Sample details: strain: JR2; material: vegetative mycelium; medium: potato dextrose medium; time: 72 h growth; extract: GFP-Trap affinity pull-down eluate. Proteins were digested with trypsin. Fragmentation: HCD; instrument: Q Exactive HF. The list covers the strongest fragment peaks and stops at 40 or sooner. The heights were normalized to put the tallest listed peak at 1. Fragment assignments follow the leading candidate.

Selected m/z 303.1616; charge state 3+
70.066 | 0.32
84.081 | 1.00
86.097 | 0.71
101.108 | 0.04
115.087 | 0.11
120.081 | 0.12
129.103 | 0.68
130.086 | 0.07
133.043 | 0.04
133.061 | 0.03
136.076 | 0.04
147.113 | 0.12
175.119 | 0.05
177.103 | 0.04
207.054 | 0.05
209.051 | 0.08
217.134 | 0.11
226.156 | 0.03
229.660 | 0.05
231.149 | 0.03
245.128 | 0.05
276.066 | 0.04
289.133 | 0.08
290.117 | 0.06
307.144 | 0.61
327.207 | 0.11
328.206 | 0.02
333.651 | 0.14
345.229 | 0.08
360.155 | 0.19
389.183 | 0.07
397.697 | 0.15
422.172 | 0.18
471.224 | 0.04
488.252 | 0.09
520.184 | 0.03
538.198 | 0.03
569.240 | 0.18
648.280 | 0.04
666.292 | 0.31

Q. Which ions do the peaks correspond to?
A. 84.08 is imm K-NH3 | 86.10 is imm L/I | 129.10 is y1-H2O | 307.14 is y2 | 70.07 is imm P | 666.29 is y5 | 360.16 is internal-PFD | 422.17 is y3 | 569.24 is y4 | 397.70 is y6^2 | 333.65 is y5^2 | 120.08 is imm F | 147.11 is y1 | 217.13 is internal-PF-CO | 488.25 is internal-KPFD | 289.13 is y2-H2O | 130.09 is y1-NH3 | 389.18 is y6-NH3^2 | 290.12 is y2-NH3 | 245.13 is internal-PF | 133.04 is imm C(cam) | 101.11 is imm K | 648.28 is y5-H2O | 276.07 is internal-DC[+57.0215] | 226.16 is internal-KP | 520.18 is internal-PFDC[+57.0215]

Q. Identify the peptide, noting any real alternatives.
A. LKPFDC[+57.0215]K (very strong)